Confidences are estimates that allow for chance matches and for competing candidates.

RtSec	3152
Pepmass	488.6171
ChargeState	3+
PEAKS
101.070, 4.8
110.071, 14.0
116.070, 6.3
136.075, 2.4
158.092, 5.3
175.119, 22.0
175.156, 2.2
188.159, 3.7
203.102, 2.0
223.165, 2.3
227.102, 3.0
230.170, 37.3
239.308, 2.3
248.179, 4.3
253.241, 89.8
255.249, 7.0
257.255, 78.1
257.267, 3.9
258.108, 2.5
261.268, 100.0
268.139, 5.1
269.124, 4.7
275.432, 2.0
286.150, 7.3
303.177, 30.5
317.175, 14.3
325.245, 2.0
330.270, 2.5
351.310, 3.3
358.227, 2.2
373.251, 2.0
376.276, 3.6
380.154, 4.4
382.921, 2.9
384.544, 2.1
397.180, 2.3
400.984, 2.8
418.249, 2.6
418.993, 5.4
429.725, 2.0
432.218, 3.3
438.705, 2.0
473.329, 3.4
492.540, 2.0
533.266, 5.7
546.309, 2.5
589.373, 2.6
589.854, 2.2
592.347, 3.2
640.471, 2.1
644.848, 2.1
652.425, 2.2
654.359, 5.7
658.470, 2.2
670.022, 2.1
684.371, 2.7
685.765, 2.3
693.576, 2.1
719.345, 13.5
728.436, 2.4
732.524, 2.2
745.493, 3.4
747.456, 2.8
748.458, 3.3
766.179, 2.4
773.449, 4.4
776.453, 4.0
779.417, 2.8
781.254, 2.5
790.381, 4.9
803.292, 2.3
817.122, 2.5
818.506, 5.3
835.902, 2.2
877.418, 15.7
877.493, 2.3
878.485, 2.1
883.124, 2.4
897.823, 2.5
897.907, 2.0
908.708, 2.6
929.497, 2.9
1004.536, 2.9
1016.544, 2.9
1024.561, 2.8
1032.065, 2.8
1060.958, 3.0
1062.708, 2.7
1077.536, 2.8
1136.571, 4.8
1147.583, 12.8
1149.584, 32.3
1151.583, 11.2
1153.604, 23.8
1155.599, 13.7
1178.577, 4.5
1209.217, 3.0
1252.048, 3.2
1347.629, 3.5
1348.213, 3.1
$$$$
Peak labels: 175.12 -> y1+ +R, 303.18 -> y2+ +Q, 432.22 -> y3+ +E, 533.27 -> y4+ +T, 719.35 -> y5+ +W, 790.38 -> y6+ +A, 877.42 -> y7+ +S, 745.49 -> b3+ +[+229.1629]-K[+229.1629]SA, 373.25 -> b3++, 158.09 -> y1-NH3+, 286.15 -> y2-NH3+, 101.07 -> immonium Q, 230.17 -> cleaved tag
Best match: [+229.1629]-K[+229.1629]SAWTEQR
Match probability: 0.90
Lower-ranked matches: -
Chemical formula: C59[13C]8H108N16[15N]2O18
Monoisotopic mass: 1462.8298 Da
Precursor mass error: -0.2 ppm
Intensity explained: 20%
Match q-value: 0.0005
Protein: Nuclear protein MDM1 (MGAL_10B091164, A0A8B6FBF4)
Species: Mytilus galloprovincialis

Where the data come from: Organism of origin: Mytilus galloprovincialis. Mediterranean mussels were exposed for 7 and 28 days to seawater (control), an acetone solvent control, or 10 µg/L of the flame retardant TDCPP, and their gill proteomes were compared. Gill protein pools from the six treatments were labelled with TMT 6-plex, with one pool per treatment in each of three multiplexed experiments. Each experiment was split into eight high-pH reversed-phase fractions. The proteins had been digested by trypsin. These spectra were measured on LTQ Orbitrap Elite.